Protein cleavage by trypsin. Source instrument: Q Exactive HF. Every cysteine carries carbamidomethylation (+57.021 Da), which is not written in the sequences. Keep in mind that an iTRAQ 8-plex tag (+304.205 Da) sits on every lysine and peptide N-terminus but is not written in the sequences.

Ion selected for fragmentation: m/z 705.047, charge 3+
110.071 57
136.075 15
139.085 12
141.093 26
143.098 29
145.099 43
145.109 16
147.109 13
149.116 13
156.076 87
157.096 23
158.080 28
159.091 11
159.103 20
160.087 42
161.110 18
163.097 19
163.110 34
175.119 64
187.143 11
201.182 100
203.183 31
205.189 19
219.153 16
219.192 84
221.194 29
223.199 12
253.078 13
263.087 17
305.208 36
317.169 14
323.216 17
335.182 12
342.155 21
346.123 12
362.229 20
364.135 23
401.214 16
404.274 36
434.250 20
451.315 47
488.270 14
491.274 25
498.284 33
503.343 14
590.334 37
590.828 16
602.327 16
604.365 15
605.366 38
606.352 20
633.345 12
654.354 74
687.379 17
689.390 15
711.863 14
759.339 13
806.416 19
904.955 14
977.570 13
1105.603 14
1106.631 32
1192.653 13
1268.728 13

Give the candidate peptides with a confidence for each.
GEVTN[+0.9840]GAPSPEVIRPER
Conf.: 98%
Runners-up: none close

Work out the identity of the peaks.
y1 175.119, b1 362.229, y3 401.214, b2 491.274, y8^2 498.284, b3 590.334, y12^2 654.354, y13^2 711.863, b5 806.416

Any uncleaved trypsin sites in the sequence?
None were missed.

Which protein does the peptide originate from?
I-connectin (C7M84_016129, A0A3R7NSY1), residues 277 to 293; the same sequence is also encoded elsewhere (other genes: 1).

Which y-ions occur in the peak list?
y1, y3, y8, y12 and y13.

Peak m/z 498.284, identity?
The identity of the m/z 498.284 peak is y8^2: the last 8 residues (PEVIRPER), charge 2+.